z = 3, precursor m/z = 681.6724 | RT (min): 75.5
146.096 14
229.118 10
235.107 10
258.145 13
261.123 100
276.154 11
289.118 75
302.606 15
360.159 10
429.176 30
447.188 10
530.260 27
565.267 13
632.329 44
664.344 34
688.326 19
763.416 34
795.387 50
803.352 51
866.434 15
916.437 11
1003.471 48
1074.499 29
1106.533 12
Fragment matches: 276.154 is y2 | 632.329 is y6 | 795.387 is y7 | 866.434 is y8 | 565.267 is b6 | 664.344 is b7 | 763.416 is b8 | 1106.533 is b11 | 258.145 is y2-H2O
Top candidate: ALDGHAVVLDDAAYADAVEK 90%
Calculated mass: 2041.9956 Da
Bonds covered: 8 of 19
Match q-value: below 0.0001
Measured neutral mass: 2041.995 Da
Stretches of unproven order: A1-A6, L9-D11, A15-V18, E19-K20

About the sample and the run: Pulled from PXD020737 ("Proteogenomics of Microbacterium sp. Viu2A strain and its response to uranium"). The origin of the sample is Microbacterium sp. Sample details: strain: Viu2A. Protease for the digest: trypsin. Spectrometer: Q Exactive HF.